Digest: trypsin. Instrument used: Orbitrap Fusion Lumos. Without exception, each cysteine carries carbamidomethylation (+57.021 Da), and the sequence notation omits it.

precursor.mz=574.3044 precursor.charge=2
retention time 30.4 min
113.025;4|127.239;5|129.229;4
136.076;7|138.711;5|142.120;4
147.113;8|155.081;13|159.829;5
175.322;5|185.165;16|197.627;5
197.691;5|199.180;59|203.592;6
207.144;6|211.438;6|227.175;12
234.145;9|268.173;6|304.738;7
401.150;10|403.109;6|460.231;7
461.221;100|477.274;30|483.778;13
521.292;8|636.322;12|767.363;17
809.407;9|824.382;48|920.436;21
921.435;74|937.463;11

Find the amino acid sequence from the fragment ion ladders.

At charge 2+, a precursor m/z of 574.3044 gives a neutral mass of 1146.594 Da.

The y series goes from the C-terminus, and its starting value is water plus a proton (19.018):
y1 147.113: +128.095 = K
y2 234.145: +87.032 = S
y 521.292: +287.147 = possibly M + R
y 636.322: +115.030 = D
y 767.363: +131.041 = M
y 824.382: +57.019 = G
y 921.435: +97.053 = P
Taking the last y ion from MH+ leaves 226.17 = a mass that would fit L/I + L/I

The steps fix [226.17]PGMD[287.147]SK, where a mass stands for residues that they leave open.

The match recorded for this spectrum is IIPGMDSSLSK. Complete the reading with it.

226.17 Da is II, whose residues add up to 226.168.
287.147 Da is SSL, whose residues add up to 287.148.
Its calculated mass is 1146.595 Da, and the precursor gives 1146.594.

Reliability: very strong
Explained peaks:
147.113  y1
155.081  internal PG
199.180  a2
227.175  b2
234.145  y2
401.150  internal PGMD
461.221  y9^2+
521.292  y5
636.322  y6
767.363  y7
824.382  y8
921.435  y9